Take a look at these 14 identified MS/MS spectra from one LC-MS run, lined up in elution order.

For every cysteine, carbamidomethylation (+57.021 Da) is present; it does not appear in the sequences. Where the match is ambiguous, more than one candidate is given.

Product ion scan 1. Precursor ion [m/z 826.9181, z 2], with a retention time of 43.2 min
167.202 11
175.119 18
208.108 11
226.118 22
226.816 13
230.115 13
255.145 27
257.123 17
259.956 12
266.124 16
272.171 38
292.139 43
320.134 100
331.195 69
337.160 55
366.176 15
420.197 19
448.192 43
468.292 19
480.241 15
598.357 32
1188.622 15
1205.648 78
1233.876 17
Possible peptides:
1) [Gln->pyro-Glu]-QAHQPQQQQQPVPR (confidence 90%)
Bond coverage: 5 of 13
From protein: Uncharacterized protein (CHLRE_12g555378v5, A0A2K3D742)
Ions assigned:
167.202 11 ?
175.119 18 y1
208.108 11 ?
226.118 22 int(QP)
226.816 13 ?
230.115 13 ?
255.145 27 y2-NH3
257.123 17 int(QQ)
259.956 12 ?
266.124 16 int(HQ)
272.171 38 y2
292.139 43 a3
320.134 100 b3
331.195 69 ?
337.160 55 int(AHQ)
366.176 15 ?
420.197 19 a4
448.192 43 b4
468.292 19 y4
480.241 15 ?
598.357 32 ?
1188.622 15 y10-NH3
1205.648 78 y10
1233.876 17 ?

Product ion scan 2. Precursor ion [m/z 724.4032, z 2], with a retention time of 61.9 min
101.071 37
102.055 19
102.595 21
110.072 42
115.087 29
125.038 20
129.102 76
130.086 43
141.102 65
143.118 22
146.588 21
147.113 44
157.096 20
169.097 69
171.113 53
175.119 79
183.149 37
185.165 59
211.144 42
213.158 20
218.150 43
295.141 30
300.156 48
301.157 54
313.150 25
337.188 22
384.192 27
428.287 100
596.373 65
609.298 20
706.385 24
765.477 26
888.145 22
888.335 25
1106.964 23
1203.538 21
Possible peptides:
1) APSQQATPAPAPLAK (confidence 90%)
Bond coverage: 6 of 14
From protein: Importin subunit alpha (CHLRE_02g094350v5, A0A2K3E1G3)
Ions assigned:
101.071 37 Q immonium
102.055 19 ?
102.595 21 ?
110.072 42 ?
115.087 29 ?
125.038 20 ?
129.102 76 y1-H2O
130.086 43 y1-NH3
141.102 65 a2
143.118 22 ?
146.588 21 ?
147.113 44 y1
157.096 20 ?
169.097 69 b2
171.113 53 ?
175.119 79 ?
183.149 37 ?
185.165 59 ?
211.144 42 ?
213.158 20 ?
218.150 43 y2
295.141 30 int(PSQ-H2O)
300.156 48 ?
301.157 54 ?
313.150 25 int(PSQ)
337.188 22 int(PAPA)
384.192 27 b4
428.287 100 y4
596.373 65 y6
609.298 20 ?
706.385 24 ?
765.477 26 ?
888.145 22 ?
888.335 25 ?
1106.964 23 ?
1203.538 21 ?

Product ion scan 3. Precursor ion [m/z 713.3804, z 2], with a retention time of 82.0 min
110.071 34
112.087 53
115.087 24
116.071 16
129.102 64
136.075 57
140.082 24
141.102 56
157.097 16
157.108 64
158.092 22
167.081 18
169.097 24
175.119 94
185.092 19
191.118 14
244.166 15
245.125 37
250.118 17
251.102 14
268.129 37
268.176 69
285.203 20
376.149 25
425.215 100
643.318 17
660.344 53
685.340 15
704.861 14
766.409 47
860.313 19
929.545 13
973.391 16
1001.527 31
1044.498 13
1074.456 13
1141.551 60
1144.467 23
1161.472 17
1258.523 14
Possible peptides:
1) RKPYDLLDYSR (confidence 99%)
Bond coverage: 5 of 10
From protein: Dynein gamma chain, flagellar outer arm (ODA2, Q39575)
Ions assigned:
110.071 34 ?
112.087 53 R-NH3 immonium
115.087 24 ?
116.071 16 ?
129.102 64 ?
136.075 57 Y immonium
140.082 24 ?
141.102 56 ?
157.097 16 ?
157.108 64 y1-H2O
158.092 22 y1-NH3
167.081 18 ?
169.097 24 ?
175.119 94 y1
185.092 19 ?
191.118 14 ?
244.166 15 ?
245.125 37 y2-NH3
250.118 17 ?
251.102 14 int(YS)
268.129 37 ?
268.176 69 b2-NH3
285.203 20 b2
376.149 25 int(PYD)
425.215 100 y3
643.318 17 b5-NH3
660.344 53 b5
685.340 15 ?
704.861 14 p-NH3(2+)
766.409 47 y6
860.313 19 ?
929.545 13 ?
973.391 16 ?
1001.527 31 ?
1044.498 13 y8
1074.456 13 ?
1141.551 60 y9
1144.467 23 ?
1161.472 17 ?
1258.523 14 ?

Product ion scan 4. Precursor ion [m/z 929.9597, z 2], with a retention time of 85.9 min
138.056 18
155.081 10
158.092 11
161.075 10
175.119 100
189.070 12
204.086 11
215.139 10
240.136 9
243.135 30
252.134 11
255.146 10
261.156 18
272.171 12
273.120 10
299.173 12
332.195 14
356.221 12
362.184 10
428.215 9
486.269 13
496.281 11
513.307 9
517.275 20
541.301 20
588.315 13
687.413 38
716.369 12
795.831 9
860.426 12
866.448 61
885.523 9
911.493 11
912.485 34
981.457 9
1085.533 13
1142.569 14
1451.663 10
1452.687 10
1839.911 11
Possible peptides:
1) GMAGSLSLGPGAGSGAAGGAAGGK (confidence 90%)
Bond coverage: 9 of 23
From protein: Ion transport domain-containing protein (CHLRE_09g397142v5, A0A2K3DEN8)
Ions assigned:
138.056 18 ?
155.081 10 ?
158.092 11 ?
161.075 10 a2
175.119 100 ?
189.070 12 b2
204.086 11 ?
215.139 10 ?
240.136 9 ?
243.135 30 ?
252.134 11 ?
255.146 10 ?
261.156 18 y3
272.171 12 ?
273.120 10 int(GAGS)
299.173 12 ?
332.195 14 y4
356.221 12 ?
362.184 10 ?
428.215 9 ?
486.269 13 ?
496.281 11 ?
513.307 9 ?
517.275 20 y7
541.301 20 ?
588.315 13 y8
687.413 38 ?
716.369 12 y10
795.831 9 ?
860.426 12 y12
866.448 61 ?
885.523 9 ?
911.493 11 ?
912.485 34 ?
981.457 9 ?
1085.533 13 y15
1142.569 14 y16
1451.663 10 ?
1452.687 10 ?
1839.911 11 ?

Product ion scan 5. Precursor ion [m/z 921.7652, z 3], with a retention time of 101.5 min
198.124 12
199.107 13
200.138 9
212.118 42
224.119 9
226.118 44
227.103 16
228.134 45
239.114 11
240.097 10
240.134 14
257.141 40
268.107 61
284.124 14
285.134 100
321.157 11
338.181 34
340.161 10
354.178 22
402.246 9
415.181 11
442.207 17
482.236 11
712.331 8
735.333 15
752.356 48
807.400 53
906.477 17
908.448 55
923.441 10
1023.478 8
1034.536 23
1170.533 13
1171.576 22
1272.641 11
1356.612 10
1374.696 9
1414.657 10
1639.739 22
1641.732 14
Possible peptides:
1) FHPQQQTEKPEGWFDGVPSTEYR (confidence 90%)
Bond coverage: 8 of 22
From protein: Uncharacterized protein (CHLRE_06g278194v5, A8J907)
Ions assigned:
198.124 12 ?
199.107 13 ?
200.138 9 ?
212.118 42 ?
224.119 9 ?
226.118 44 ?
227.103 16 ?
228.134 45 ?
239.114 11 ?
240.097 10 ?
240.134 14 ?
257.141 40 a2
268.107 61 ?
284.124 14 int(PEG)
285.134 100 b2
321.157 11 y2-NH3
338.181 34 y2
340.161 10 ?
354.178 22 int(PQQ)
402.246 9 ?
415.181 11 int(PSTE)
442.207 17 ?
482.236 11 int(PQQQ)
712.331 8 ?
735.333 15 y6-NH3
752.356 48 y6
807.400 53 ?
906.477 17 ?
908.448 55 y8
923.441 10 ?
1023.478 8 y9
1034.536 23 ?
1170.533 13 y10
1171.576 22 ?
1272.641 11 ?
1356.612 10 y11
1374.696 9 ?
1414.657 10 ?
1639.739 22 y14
1641.732 14 ?

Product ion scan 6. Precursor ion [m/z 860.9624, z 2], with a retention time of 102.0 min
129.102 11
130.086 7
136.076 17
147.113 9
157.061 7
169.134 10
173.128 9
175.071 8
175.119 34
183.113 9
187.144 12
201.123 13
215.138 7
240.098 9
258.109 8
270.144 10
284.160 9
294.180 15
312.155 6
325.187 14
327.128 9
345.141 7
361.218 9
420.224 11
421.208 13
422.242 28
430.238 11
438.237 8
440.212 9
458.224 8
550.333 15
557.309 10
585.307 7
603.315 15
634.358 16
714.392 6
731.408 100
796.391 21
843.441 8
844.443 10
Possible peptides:
1) LSSSTLGSSGLPPVQYK (confidence 90%)
Bond coverage: 5 of 16
From protein: Uncharacterized protein (CHLRE_11g467582v5, A0A2K3D7C7)
Ions assigned:
129.102 11 y1-H2O
130.086 7 y1-NH3
136.076 17 Y immonium
147.113 9 y1
157.061 7 int(SS-H2O)
169.134 10 ?
173.128 9 a2
175.071 8 int(SS)
175.119 34 ?
183.113 9 b2-H2O
187.144 12 int(TL-CO)
201.123 13 b2
215.138 7 int(TL)
240.098 9 ?
258.109 8 ?
270.144 10 b3-H2O
284.160 9 ?
294.180 15 int(PPV)
312.155 6 ?
325.187 14 int(PVQ)
327.128 9 ?
345.141 7 ?
361.218 9 ?
420.224 11 y3-H2O
421.208 13 y3-NH3
422.242 28 int(PPVQ)
430.238 11 ?
438.237 8 y3
440.212 9 ?
458.224 8 b5-H2O
550.333 15 ?
557.309 10 ?
585.307 7 int(PPVQY)
603.315 15 ?
634.358 16 y5
714.392 6 ?
731.408 100 y6
796.391 21 ?
843.441 8 ?
844.443 10 ?

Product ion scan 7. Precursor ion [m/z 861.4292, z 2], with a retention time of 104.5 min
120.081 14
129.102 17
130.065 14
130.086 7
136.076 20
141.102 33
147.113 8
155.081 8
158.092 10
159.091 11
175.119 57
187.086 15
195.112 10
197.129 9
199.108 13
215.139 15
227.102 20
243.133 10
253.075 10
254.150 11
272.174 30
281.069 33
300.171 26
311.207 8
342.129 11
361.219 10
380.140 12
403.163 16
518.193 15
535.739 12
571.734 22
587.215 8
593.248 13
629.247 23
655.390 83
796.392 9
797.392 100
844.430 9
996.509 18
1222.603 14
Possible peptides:
1) LWAEPEPEDPAAVAAR (confidence 90%)
Bond coverage: 5 of 15
From protein: Uncharacterized protein (CHLRE_07g354850v5, A0A2K3DLM1)
Ions assigned:
120.081 14 ?
129.102 17 ?
130.065 14 ?
130.086 7 ?
136.076 20 ?
141.102 33 ?
147.113 8 ?
155.081 8 ?
158.092 10 y1-NH3
159.091 11 W immonium
175.119 57 y1
187.086 15 ?
195.112 10 ?
197.129 9 ?
199.108 13 ?
215.139 15 ?
227.102 20 ?
243.133 10 ?
253.075 10 ?
254.150 11 ?
272.174 30 a2
281.069 33 ?
300.171 26 b2
311.207 8 ?
342.129 11 int(PED)
361.219 10 ?
380.140 12 ?
403.163 16 ?
518.193 15 ?
535.739 12 ?
571.734 22 ?
587.215 8 ?
593.248 13 ?
629.247 23 ?
655.390 83 y7
796.392 9 ?
797.392 100 ?
844.430 9 ?
996.509 18 y10
1222.603 14 y12

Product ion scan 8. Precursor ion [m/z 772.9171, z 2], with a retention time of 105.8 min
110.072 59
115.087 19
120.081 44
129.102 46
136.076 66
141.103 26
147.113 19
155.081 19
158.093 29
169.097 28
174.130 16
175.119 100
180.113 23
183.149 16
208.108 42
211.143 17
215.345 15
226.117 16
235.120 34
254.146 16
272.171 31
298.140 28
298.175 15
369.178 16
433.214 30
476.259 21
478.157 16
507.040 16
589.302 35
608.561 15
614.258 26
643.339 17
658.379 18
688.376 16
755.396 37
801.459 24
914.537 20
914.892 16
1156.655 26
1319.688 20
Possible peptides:
1) QPYGNALLVGVGGSGR (confidence 99%)
Bond coverage: 8 of 15
From protein: Dynein axonemal heavy chain 7 (CHLRE_05g244250v5, A0A2K3DSC5)
Ions assigned:
110.072 59 ?
115.087 19 ?
120.081 44 ?
129.102 46 ?
136.076 66 Y immonium
141.103 26 ?
147.113 19 ?
155.081 19 ?
158.093 29 y1-NH3
169.097 28 ?
174.130 16 ?
175.119 100 y1
180.113 23 ?
183.149 16 ?
208.108 42 b2-H2O
211.143 17 ?
215.345 15 ?
226.117 16 b2
235.120 34 ?
254.146 16 ?
272.171 31 ?
298.140 28 ?
298.175 15 ?
369.178 16 ?
433.214 30 y5
476.259 21 ?
478.157 16 ?
507.040 16 ?
589.302 35 y7
608.561 15 ?
614.258 26 b6-NH3
643.339 17 ?
658.379 18 ?
688.376 16 y8
755.396 37 ?
801.459 24 y9
914.537 20 y10
914.892 16 ?
1156.655 26 y13
1319.688 20 y14

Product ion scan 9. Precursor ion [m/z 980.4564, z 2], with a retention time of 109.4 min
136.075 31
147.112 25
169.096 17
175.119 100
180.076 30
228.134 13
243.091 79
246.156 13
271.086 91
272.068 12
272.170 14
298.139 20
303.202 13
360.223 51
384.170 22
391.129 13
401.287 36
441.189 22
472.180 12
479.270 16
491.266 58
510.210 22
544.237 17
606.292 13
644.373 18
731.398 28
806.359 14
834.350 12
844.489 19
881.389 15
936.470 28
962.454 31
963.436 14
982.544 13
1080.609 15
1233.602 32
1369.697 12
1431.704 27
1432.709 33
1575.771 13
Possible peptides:
1) [Gln->pyro-Glu]-QCLGSPTPAEYEAVVAER (confidence 90%)
Bond coverage: 7 of 17
From protein: Flagellar associated protein 174 (CHLRE_02g105950v5, A8I439)
Ions assigned:
136.075 31 Y immonium
147.112 25 ?
169.096 17 ?
175.119 100 y1
180.076 30 ?
228.134 13 ?
243.091 79 ?
246.156 13 ?
271.086 91 ?
272.068 12 b2
272.170 14 ?
298.139 20 int(PAE)
303.202 13 ?
360.223 51 ?
384.170 22 ?
391.129 13 ?
401.287 36 ?
441.189 22 ?
472.180 12 ?
479.270 16 ?
491.266 58 ?
510.210 22 ?
544.237 17 ?
606.292 13 ?
644.373 18 y6
731.398 28 ?
806.359 14 b8-H2O
834.350 12 ?
844.489 19 ?
881.389 15 ?
936.470 28 y8
962.454 31 ?
963.436 14 ?
982.544 13 ?
1080.609 15 ?
1233.602 32 y11
1369.697 12 ?
1431.704 27 y13
1432.709 33 y13 isotope
1575.771 13 y15

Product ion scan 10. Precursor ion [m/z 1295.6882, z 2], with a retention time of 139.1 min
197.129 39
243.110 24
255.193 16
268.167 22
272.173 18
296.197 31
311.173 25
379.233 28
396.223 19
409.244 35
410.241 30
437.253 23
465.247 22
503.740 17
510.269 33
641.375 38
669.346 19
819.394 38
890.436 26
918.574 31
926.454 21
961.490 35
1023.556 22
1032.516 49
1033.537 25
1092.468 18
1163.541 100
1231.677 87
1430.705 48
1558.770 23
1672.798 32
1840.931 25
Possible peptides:
1) LVDHGPEAAAAMPAVQNPVVTLYVK (confidence 90%)
Bond coverage: 10 of 24
From protein: Importin subunit alpha (CHLRE_02g094350v5, A0A2K3E1G3)
Ions assigned:
197.129 39 int(PV)
243.110 24 int(QN)
255.193 16 ?
268.167 22 int(PAV)
272.173 18 ?
296.197 31 int(PVV)
311.173 25 int(NPV)
379.233 28 ?
396.223 19 int(PAVQ)
409.244 35 y3
410.241 30 int(NPVV)
437.253 23 a4
465.247 22 b4
503.740 17 ?
510.269 33 int(PAVQN)
641.375 38 ?
669.346 19 ?
819.394 38 b8
890.436 26 b9
918.574 31 y8
926.454 21 b19-NH3(2+)
961.490 35 b10
1023.556 22 ?
1032.516 49 b11
1033.537 25 ?
1092.468 18 ?
1163.541 100 b12
1231.677 87 ?
1430.705 48 b15
1558.770 23 b16
1672.798 32 b17
1840.931 25 ?

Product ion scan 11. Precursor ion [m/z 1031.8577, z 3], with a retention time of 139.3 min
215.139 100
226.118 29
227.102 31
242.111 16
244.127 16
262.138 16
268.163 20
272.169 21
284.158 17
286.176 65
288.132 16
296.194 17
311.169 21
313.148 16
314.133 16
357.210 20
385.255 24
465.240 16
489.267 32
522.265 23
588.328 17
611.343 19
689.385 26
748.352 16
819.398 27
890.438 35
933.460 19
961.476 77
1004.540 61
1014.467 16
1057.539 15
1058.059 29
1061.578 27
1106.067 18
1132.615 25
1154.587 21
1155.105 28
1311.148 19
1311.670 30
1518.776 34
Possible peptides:
1) GQWTPESPPPLTSTYTIFHGERPELPR (confidence 90%)
Bond coverage: 8 of 26
From protein: Uncharacterized protein (CHLRE_11g467582v5, A0A2K3D7C7)
Ions assigned:
215.139 100 ?
226.118 29 ?
227.102 31 ?
242.111 16 ?
244.127 16 ?
262.138 16 ?
268.163 20 ?
272.169 21 y2
284.158 17 ?
286.176 65 ?
288.132 16 ?
296.194 17 ?
311.169 21 ?
313.148 16 ?
314.133 16 ?
357.210 20 ?
385.255 24 y3
465.240 16 ?
489.267 32 ?
522.265 23 ?
588.328 17 ?
611.343 19 y5
689.385 26 ?
748.352 16 ?
819.398 27 ?
890.438 35 ?
933.460 19 ?
961.476 77 ?
1004.540 61 ?
1014.467 16 ?
1057.539 15 y18(2+)
1058.059 29 ?
1061.578 27 ?
1106.067 18 y19(2+)
1132.615 25 ?
1154.587 21 y20(2+)
1155.105 28 ?
1311.148 19 y23(2+)
1311.670 30 ?
1518.776 34 y26(2+)

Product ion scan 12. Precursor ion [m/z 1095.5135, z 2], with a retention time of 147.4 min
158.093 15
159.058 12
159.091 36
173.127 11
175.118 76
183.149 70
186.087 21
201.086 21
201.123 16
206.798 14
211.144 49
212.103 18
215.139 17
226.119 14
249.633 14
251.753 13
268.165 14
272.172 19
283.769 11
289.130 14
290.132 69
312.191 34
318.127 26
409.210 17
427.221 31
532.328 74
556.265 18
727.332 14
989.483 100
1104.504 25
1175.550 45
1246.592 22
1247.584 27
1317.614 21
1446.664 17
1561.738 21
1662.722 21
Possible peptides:
1) MWPLTDEAAADGGGGGGDLLMR (confidence 90%)
Bond coverage: 10 of 21
From protein: MIR domain-containing protein (CHLRE_16g665450v5, A0A2K3CTW4)
Ions assigned:
158.093 15 y1-NH3
159.058 12 ?
159.091 36 W immonium
173.127 11 ?
175.118 76 y1
183.149 70 int(PL-CO)
186.087 21 ?
201.086 21 int(EA)
201.123 16 ?
206.798 14 ?
211.144 49 int(PL)
212.103 18 ?
215.139 17 int(LT)
226.119 14 ?
249.633 14 ?
251.753 13 ?
268.165 14 ?
272.172 19 ?
283.769 11 ?
289.130 14 y2-NH3
290.132 69 a2
312.191 34 int(PLT)
318.127 26 b2
409.210 17 ?
427.221 31 int(PLTD)
532.328 74 y4
556.265 18 int(PLTDE)
727.332 14 ?
989.483 100 y11
1104.504 25 y12
1175.550 45 y13
1246.592 22 y14
1247.584 27 y14 isotope
1317.614 21 y15
1446.664 17 y16
1561.738 21 ?
1662.722 21 y18

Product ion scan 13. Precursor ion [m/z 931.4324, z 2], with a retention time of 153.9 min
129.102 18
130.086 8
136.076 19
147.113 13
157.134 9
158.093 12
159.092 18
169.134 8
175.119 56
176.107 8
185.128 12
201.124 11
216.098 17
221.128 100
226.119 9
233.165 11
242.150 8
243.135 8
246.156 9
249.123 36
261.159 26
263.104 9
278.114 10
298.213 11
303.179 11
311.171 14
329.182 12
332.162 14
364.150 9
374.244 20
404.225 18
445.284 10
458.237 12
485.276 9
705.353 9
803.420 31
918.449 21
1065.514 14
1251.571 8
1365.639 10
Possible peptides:
1) TFTFDNAFDWNVTQR (confidence 99%)
Bond coverage: 8 of 14
Ions assigned:
129.102 18 ?
130.086 8 ?
136.076 19 ?
147.113 13 ?
157.134 9 ?
158.093 12 y1-NH3
159.092 18 W immonium
169.134 8 ?
175.119 56 y1
176.107 8 ?
185.128 12 ?
201.124 11 int(VT)
216.098 17 ?
221.128 100 a2
226.119 9 ?
233.165 11 ?
242.150 8 ?
243.135 8 ?
246.156 9 ?
249.123 36 b2
261.159 26 ?
263.104 9 int(FD)
278.114 10 ?
298.213 11 ?
303.179 11 y2
311.171 14 int(VTQ-H2O)
329.182 12 int(VTQ)
332.162 14 b3-H2O
364.150 9 int(TFD)
374.244 20 ?
404.225 18 y3
445.284 10 ?
458.237 12 ?
485.276 9 y4-H2O
705.353 9 ?
803.420 31 y6
918.449 21 y7
1065.514 14 y8
1251.571 8 ?
1365.639 10 y11

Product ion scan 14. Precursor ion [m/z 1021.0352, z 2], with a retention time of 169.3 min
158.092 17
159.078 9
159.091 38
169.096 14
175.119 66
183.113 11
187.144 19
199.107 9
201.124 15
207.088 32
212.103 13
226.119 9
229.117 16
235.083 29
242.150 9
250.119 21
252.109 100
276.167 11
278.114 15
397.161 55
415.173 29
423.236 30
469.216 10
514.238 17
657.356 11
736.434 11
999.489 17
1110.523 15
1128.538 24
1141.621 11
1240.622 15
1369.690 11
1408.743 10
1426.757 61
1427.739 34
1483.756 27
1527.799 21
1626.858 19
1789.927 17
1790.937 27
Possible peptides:
1) HNYVTPTSYLELISTFR (confidence 90%)
Bond coverage: 8 of 16
From protein: AAA+ ATPase domain-containing protein (CHLRE_16g685450v5, A0A2K3CUR8)
Ions assigned:
158.092 17 y1-NH3
159.078 9 ?
159.091 38 ?
169.096 14 ?
175.119 66 y1
183.113 11 int(VT-H2O)
187.144 19 ?
199.107 9 int(TP)
201.124 15 int(VT)
207.088 32 ?
212.103 13 ?
226.119 9 ?
229.117 16 ?
235.083 29 b2-NH3
242.150 9 ?
250.119 21 int(NY-CO)
252.109 100 b2
276.167 11 ?
278.114 15 int(NY)
397.161 55 b3-H2O
415.173 29 b3
423.236 30 y3
469.216 10 ?
514.238 17 b4
657.356 11 ?
736.434 11 y6
999.489 17 ?
1110.523 15 ?
1128.538 24 ?
1141.621 11 y9
1240.622 15 ?
1369.690 11 ?
1408.743 10 y12-H2O
1426.757 61 y12
1427.739 34 ?
1483.756 27 ?
1527.799 21 y13
1626.858 19 y14
1789.927 17 y15
1790.937 27 y15 isotope

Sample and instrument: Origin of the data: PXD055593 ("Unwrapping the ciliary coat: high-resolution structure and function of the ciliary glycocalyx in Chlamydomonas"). The sample was prepared from Chlamydomonas reinhardtii. Experimental condition: strain: M32; genotype: wild type; material: isolated cilia. For digestion, trypsin was used. MS instrument: Q Exactive HF | fragmentation: HCD.